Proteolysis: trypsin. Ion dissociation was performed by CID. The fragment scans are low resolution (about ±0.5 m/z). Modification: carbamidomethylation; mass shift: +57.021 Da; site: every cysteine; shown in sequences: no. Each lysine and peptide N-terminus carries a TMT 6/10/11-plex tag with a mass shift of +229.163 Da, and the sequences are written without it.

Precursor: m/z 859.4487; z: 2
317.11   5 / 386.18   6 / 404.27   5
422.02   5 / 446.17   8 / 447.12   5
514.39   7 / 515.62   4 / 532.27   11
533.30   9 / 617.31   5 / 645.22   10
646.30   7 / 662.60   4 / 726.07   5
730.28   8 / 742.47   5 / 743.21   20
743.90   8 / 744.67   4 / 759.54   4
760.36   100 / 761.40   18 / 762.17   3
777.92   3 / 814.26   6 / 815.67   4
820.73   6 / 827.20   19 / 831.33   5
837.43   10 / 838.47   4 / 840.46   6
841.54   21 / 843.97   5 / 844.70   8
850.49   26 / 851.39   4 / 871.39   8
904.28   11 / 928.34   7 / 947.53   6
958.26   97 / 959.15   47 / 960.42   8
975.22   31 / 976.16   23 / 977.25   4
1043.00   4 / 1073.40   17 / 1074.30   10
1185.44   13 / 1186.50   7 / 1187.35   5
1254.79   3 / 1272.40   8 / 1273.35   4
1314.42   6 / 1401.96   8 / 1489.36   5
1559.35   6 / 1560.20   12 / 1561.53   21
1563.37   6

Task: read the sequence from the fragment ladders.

Precursor m/z = 859.4487, charge = 2+, neutral mass = 1716.883 Da.

y ions in order from the C-terminus, measured from water plus a proton (19.018):
y 446.17: +427.15 = residues left unassigned
y 814.26: +368.09 = residues left unassigned
y 871.39: +57.13 = G
y 958.26: +86.87 = S
y 1073.40: +115.14 = D
y 1314.42: +241.02 = maybe L/I + Q; order not shown
The gap from the last y ion to the whole peptide (MH+) is 403.47, which corresponds to a mass that would fit S + S, after taking off the terminal +229.16

b ladder, read from the N-terminal end, beginning with a proton (1.007):
b1 317.11: +316.10 = S with the terminal +229.16
b2 404.27: +87.16 = S
b3 532.27: +128.00 = Q
b4 645.22: +112.95 = L/I
b5 760.36: +115.14 = D
b7 904.28: +143.92 = maybe G + S; order not shown
b8 975.22: +70.94 = A
b10 1185.44: +210.22 = maybe L/I + P; order not shown
b11 1272.40: +86.96 = S
Spacing between the final b ion and MH+ minus water: 427.48 = residues left unassigned

Partial sequence: SSQLDSGA<210.22>S<427.15>. Any L could be I.

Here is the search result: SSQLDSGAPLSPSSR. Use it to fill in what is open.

210.22 Da is PL, whose residues add up to 210.137.
427.15 Da is PSSR, whose residues add up to 427.218.
Whole peptide: calculated 1716.885 Da, measured 1716.883.

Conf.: 0.99
Peak identities:
ion	m/z
b1	317.11
b2-H2O	386.18
b2	404.27
y4	446.17
b3	532.27
a4	617.31
b4	645.22
y7 or b5-NH3	743.21
b5	760.36
b5 iso1	761.40
y8	814.26
precursor-H2O++	850.49
y9	871.39
b7	904.28
y10	958.26
y10 iso1	959.15
b8	975.22
b8 iso1	976.16
y11	1073.40
y11 iso1	1074.30
b10	1185.44
b11	1272.40
b11 iso1	1273.35
y13	1314.42